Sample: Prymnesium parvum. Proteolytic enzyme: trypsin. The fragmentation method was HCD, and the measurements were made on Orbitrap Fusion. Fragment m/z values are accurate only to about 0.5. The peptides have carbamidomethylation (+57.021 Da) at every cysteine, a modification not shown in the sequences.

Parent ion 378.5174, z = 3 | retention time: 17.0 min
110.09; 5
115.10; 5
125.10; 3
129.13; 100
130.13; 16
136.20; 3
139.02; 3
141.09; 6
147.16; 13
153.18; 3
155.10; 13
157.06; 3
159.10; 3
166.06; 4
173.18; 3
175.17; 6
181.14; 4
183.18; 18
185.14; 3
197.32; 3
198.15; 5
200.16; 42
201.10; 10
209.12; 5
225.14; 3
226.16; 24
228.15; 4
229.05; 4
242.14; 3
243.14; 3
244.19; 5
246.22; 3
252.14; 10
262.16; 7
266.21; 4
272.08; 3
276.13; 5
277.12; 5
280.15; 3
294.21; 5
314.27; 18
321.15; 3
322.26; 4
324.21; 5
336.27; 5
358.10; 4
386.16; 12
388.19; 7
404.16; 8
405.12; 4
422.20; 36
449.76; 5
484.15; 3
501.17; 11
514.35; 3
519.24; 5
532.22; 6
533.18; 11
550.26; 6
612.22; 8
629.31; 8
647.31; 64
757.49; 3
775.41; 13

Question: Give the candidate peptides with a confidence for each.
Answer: MNIKPQCDK [99%]

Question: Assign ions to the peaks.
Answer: 129.13 [y1-H2O] | 147.16 [y1] | 228.15 [b2-H2O] | 246.22 [b2] | 262.16 [y2] | 324.21 [y5++] | 388.19 [y6++] | 404.16 [y3-H2O] | 422.20 [y3] | 533.18 [y4-NH3] | 550.26 [y4] | 629.31 [y5-H2O] | 647.31 [y5] | 775.41 [y6]

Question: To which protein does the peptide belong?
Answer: Adenosylhomocysteinase (AB1Y20_002064, A0AB34J6W0), residues 760 to 768 (other genes whose proteins hold it: 1).